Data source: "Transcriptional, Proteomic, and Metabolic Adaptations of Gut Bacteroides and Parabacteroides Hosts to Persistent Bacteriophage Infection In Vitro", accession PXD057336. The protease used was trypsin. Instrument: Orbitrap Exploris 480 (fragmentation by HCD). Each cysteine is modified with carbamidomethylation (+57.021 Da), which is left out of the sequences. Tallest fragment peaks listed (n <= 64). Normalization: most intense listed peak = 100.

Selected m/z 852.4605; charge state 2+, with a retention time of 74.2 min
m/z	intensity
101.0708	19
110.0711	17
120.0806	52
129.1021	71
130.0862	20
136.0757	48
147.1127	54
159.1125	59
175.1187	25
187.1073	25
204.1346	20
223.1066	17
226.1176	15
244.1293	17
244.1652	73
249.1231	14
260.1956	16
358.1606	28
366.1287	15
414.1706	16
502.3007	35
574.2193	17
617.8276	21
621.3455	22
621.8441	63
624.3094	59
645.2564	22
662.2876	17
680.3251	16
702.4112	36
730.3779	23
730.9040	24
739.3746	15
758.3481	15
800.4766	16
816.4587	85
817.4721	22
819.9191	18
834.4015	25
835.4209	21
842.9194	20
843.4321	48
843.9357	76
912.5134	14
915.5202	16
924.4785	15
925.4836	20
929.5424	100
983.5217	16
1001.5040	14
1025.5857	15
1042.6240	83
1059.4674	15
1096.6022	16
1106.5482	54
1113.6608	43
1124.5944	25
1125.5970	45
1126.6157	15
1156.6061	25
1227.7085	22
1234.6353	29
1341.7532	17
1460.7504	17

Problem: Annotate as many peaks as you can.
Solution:
m/z 929.5424: y8
m/z 816.4587: y7
m/z 1042.6240: y9
m/z 843.9357: precursor-NH3++
m/z 129.1021: y1-H2O
m/z 147.1127: y1
m/z 120.0806: F immonium
m/z 1113.6608: y10
m/z 702.4112: y6
m/z 502.3007: y4
m/z 645.2564: b6-NH3
m/z 1227.7085: y11
m/z 130.0862: y1-NH3
m/z 101.0708: Q immonium
m/z 1341.7532: y12
m/z 662.2876: b6
m/z 574.2193: b5-NH3
m/z 260.1956: y2
m/z 414.1706: int NNNA
m/z 1025.5857: y9-NH3
m/z 758.3481: b7-NH3
m/z 912.5134: y8-NH3
m/z 249.1231: b2

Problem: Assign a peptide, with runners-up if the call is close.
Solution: FTNNNALLNTVNQIK (high)

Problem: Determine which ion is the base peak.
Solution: It is y8 at m/z 929.5424: the last 8 residues (LNTVNQIK), charge 1+.

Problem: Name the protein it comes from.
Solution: SusC/RagA family TonB-linked outer membrane protein (DWW10_18265, A0A412XZY6, Bacteroides intestinalis), residues 1005 to 1019; it is shared, with other genes numbering 2.

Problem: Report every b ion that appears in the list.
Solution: b2 and b6.

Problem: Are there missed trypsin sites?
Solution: None were missed.